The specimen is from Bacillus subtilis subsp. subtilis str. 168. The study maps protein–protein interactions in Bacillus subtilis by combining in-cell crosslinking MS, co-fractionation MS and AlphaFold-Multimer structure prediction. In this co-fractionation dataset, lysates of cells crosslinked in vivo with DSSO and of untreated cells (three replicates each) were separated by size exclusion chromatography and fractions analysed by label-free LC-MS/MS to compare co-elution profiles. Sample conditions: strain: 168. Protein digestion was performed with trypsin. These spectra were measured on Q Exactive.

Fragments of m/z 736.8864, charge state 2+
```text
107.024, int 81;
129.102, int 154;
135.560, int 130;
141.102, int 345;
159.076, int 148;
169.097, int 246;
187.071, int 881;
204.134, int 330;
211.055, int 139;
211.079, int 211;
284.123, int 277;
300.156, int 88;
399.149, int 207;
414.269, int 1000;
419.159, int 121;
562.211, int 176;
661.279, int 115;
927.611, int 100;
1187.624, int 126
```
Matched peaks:
- y2 +GK, 204.134
- y4 +PI, 414.269
- y11, 1187.624
- b2 +GE, 187.071
- y1-H2O, 129.102
- a2, 159.076
- int PA-CO, 141.102
- int PA, 169.097
- int PAD, 284.123
- int PADD, 399.149
- int PADDY, 562.211
- int PADDYV, 661.279
Plausible peptides:
- GEVPADDYVLPIGK, probability 90%
Mods: none; Calculated mass: 1471.7559 Da; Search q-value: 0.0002; Protein: 2-oxoisovalerate dehydrogenase subunit beta (bfmBAB, P37941); Protein positions: 182-195; Organism: Bacillus subtilis